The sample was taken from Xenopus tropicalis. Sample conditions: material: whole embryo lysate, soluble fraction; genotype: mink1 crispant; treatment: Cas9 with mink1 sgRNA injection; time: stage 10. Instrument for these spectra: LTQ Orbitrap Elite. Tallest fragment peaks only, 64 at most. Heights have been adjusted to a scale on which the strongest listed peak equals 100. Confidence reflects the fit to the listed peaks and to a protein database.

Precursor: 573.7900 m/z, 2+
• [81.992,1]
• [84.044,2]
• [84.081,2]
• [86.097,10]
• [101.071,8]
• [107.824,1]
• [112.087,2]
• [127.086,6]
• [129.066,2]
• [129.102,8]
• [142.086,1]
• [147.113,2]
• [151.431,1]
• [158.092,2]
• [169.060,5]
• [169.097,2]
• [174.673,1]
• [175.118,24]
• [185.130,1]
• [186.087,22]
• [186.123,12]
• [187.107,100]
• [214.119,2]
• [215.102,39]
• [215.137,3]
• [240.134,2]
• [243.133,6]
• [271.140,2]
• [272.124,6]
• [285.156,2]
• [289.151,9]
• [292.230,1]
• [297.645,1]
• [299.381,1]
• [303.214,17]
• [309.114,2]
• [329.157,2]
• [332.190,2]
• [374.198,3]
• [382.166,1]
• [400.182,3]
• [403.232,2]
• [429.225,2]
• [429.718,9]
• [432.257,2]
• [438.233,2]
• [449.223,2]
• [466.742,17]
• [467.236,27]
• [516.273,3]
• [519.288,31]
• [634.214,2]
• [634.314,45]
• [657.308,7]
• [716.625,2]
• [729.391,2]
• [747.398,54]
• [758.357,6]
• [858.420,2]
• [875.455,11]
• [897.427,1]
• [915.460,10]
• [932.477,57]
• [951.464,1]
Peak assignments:
175.118	y1
303.214	y2
432.257	y3
519.288	y4
634.314	y5
747.398	y6
374.198	y6++
875.455	y7
438.233	y7++
932.477	y8
466.742	y8++
516.273	y9++
215.102	b2
272.124	b3
400.182	b4
158.092	y1-NH3
729.391	y6-H2O
429.225	y7-H2O++
429.718	y7-NH3++
187.107	a2
186.087	internal GQ
285.156	internal VGQ
84.044	Imm-E-H2O
84.081	Imm-K-NH3
86.097	Imm-L/I
101.071	Imm-Q
112.087	Imm-R-NH3
Matches:
- N[Deamidated]VGQLDSEKR [99%]
PTMs: deamidation on N1 | Chemical formula: C46H79N15O19 | Precursor mass error: -1.9 ppm | Matched intensity: 77% | Cleavages seen: 9 of 9 | Observed mass: 1145.565 Da | Stretches of unproven order: none